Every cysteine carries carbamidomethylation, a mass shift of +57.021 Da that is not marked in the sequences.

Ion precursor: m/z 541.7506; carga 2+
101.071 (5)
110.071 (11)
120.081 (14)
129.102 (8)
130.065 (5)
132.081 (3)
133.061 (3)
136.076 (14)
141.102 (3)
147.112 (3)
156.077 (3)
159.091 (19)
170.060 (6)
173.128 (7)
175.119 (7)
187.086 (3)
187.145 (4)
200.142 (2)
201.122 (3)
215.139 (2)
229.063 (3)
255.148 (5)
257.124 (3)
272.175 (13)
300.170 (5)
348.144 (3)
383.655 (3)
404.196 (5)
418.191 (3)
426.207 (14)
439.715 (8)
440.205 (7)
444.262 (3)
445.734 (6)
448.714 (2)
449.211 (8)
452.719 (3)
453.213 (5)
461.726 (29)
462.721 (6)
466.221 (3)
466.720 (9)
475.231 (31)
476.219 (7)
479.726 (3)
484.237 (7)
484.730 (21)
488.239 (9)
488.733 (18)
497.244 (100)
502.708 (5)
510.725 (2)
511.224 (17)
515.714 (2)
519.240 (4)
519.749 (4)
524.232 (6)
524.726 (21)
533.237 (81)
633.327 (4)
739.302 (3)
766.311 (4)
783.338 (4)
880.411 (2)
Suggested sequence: DALS[+79.9663]KESPR - 0.80; DALSKES[+79.9663]PR - 0.15
Fragment matches (first sequence):
- 175.119: y1
- 272.175: y2
- 488.239: y4
- 783.338: y6
- 448.714: y7^2
- 484.237: y8^2
- 255.148: y2-NH3
- 300.170: y5-NH3^2
- 766.311: y6-NH3
- 383.655: y6-NH3^2
- 439.715: y7-H2O^2
- 440.205: y7-NH3^2
- 475.231: y8-H2O^2
- 533.237: prec-NH3^2

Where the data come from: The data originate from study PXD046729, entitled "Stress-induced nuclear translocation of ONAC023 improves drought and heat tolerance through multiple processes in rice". The material is from Oryza sativa. Which instrument? LTQ Orbitrap Velos.